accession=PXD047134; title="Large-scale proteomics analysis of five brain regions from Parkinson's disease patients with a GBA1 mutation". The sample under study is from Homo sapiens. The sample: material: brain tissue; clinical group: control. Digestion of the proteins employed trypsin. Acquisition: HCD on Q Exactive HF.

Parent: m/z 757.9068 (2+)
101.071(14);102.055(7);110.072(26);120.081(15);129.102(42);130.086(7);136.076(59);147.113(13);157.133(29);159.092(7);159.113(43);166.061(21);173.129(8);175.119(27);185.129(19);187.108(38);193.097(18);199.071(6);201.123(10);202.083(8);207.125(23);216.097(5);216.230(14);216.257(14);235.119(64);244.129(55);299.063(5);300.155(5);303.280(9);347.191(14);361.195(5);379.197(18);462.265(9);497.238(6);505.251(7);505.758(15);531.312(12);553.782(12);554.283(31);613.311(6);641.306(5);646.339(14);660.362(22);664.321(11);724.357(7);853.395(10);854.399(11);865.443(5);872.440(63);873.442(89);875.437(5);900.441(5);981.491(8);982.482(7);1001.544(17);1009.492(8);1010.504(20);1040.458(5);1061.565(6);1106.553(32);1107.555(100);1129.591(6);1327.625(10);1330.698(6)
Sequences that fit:
  TLGELLDTGTELPR (0.60)
Precursor neutral mass: 1513.799 Da
Explained peaks:
- y1, 175.12
- y9, 1001.54
- E immonium, 102.06
Likely co-fragmented peptide: SVGYPHPDWIWR, 2+, precursor 756.87. Ions: b2 187.11, b3 244.13, b6 641.31, y4 660.36, y6 872.44, y8 1106.55